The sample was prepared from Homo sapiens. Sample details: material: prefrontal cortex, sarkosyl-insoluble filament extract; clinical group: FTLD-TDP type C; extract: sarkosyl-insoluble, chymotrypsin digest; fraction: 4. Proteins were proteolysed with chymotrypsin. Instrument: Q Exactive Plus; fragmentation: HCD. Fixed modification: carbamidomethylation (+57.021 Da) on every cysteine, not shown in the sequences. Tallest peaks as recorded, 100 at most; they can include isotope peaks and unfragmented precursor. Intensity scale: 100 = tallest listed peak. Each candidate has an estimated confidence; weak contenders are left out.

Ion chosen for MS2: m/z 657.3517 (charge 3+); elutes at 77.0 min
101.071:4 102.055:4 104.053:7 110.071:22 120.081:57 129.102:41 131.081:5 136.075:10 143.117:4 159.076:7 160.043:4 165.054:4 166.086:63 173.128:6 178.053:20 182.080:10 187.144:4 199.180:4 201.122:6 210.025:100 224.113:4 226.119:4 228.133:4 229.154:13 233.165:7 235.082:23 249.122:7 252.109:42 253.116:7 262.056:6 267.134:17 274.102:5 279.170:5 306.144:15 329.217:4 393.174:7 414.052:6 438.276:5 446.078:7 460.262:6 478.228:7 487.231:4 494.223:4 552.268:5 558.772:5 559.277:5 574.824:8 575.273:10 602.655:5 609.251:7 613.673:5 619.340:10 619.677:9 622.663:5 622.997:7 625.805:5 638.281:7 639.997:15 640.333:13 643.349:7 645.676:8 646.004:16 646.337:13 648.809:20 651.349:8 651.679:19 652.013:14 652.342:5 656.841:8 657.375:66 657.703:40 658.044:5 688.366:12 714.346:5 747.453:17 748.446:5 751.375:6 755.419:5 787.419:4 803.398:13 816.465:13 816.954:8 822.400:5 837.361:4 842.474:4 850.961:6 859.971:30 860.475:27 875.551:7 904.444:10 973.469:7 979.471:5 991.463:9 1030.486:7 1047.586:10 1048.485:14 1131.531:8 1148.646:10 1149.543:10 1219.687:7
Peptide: NHSGELLATGDKGGRVVIF (99%)
Mass error: -2.5 ppm | Matched intensity: 37% | Source protein: Serine/threonine-protein phosphatase 2A 55 kDa regulatory subunit B alpha isoform (PPP2R2A, P63151) | Protein positions: 37-55
Peak assignments: 166.086 -> y1 | 279.170 -> y2 | 747.453 -> y7 | 875.551 -> y8 | 438.276 -> y8^2 | 1047.586 -> y10 | 1148.646 -> y11 | 574.824 -> y11^2 | 1219.687 -> y12 | 816.465 -> y16^2 | 859.971 -> y17^2 | 619.340 -> y18^3 | 252.109 -> b2 | 638.281 -> b6 | 751.375 -> b7 | 822.400 -> b8 | 850.961 -> y17-H2O^2 | 235.082 -> b2-NH3 | 224.113 -> a2 | 651.349 -> p-H2O^3 | 651.679 -> p-NH3^3 | 274.102 -> internal SGE | 102.055 -> immonium E | 110.071 -> immonium H | 120.081 -> immonium F | 619.677 -> y18^3 M+1 | 652.013 -> p-NH3^3 M+1 | 652.342 -> p-NH3^3 M+2 | 860.475 -> y17^2 M+1